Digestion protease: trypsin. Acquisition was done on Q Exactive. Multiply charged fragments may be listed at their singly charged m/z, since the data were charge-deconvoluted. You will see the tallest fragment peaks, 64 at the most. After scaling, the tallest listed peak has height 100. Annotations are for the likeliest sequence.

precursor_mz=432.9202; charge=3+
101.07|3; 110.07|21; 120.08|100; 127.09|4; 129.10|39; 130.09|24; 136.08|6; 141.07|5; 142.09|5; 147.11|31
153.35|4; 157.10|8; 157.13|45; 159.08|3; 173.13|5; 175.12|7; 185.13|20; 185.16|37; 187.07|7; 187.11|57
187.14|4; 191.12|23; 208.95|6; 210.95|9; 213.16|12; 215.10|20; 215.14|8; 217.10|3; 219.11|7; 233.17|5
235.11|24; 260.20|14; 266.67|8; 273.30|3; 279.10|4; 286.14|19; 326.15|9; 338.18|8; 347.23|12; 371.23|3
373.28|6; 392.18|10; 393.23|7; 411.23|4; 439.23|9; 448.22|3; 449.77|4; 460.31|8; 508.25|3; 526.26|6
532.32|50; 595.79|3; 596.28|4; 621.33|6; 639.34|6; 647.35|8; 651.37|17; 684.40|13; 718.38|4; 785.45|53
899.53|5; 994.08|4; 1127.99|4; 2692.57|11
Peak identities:
y1	147.11
y2	260.20
y3	347.23
y4	460.31
y6	684.40
y7	785.45
y7++	393.23
y8++	449.77
b2	185.13
y1-H2O	129.10
y1-NH3	130.09
a2	157.13
internal ADV	286.14
internal TSH	326.15
internal SHL	338.18
internal ITSH	439.23
H immonium	110.07
What it could be:
1. LADVITSHLSLK - 0.99
Modifications: none
Formula: C58H101N15O18
Theoretical neutral mass: 1295.7449 Da
Precursor mass error: -4.7 ppm
Intensity explained: 38%
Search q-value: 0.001
Observed mass: 1295.739 Da
Order not fixed by the main ion series: L1-A2, D3-V4, S7-H8